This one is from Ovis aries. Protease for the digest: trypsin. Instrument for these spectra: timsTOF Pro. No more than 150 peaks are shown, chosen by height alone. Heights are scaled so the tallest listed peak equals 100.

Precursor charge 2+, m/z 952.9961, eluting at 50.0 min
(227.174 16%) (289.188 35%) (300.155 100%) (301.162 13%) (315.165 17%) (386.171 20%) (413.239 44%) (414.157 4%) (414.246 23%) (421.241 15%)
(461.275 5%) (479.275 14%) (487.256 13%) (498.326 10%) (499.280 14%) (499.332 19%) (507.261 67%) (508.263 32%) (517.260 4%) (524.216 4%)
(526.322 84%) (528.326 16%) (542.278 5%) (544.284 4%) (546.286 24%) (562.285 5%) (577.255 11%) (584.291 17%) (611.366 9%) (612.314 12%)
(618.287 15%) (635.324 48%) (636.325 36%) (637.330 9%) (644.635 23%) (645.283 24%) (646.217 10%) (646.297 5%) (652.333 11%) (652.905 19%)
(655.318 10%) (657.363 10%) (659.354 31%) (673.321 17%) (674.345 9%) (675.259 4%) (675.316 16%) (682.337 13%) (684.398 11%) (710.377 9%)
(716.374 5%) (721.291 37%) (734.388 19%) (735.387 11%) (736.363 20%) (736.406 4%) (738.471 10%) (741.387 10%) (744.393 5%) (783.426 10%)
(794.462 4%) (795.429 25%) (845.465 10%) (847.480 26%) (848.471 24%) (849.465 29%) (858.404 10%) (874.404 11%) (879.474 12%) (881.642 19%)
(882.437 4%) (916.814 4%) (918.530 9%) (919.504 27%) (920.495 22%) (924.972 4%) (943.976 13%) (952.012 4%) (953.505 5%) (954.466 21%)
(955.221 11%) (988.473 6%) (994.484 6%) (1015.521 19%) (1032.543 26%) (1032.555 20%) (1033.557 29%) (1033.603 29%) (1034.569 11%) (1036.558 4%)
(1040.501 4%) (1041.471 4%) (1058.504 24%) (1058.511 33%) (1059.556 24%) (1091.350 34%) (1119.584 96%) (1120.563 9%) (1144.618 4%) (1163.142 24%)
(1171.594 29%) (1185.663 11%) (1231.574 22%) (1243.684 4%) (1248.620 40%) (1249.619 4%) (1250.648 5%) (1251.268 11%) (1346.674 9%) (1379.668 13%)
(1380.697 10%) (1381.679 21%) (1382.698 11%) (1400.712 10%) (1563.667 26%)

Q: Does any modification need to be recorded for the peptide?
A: No, none.

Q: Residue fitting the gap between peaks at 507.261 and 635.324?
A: Here the gap is 128.063, a match for glutamine (Q) with its residue mass of 128.059.

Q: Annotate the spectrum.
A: 289.19 y3, 507.26 y5, 635.32 y6, 734.39 y7, 847.48 y8, 1032.56 y10, 1119.58 y11, 1248.62 y12, 1379.67 y13, 300.16 b3, 413.24 b4, 526.32 b5, 657.36 b6, 1058.51 b10, 1171.59 b11, 618.29 y6-NH3, 716.37 y7-H2O, 1015.52 y10-NH3, 1040.50 b10-H2O, 498.33 a5, 943.98 prec-H2O++, 227.17 LL internal, 315.17 VQS internal, 487.26 LLME internal, 414.25 b4 iso1, 508.26 y5 iso1, 636.33 y6 iso1, 637.33 y6 iso2, 735.39 y7 iso1, 1249.62 y12 iso1

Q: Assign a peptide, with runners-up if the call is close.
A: ALDLLMESNAIVQSMAAK [almost certain, 99%]

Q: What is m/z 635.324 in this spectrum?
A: At m/z 635.324 the ion is y6, which denotes the last 6 residues (QSMAAK), charge 1+.

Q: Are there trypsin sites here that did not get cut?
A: Zero.

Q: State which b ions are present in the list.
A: b3, b4, b5, b6, b10 and b11.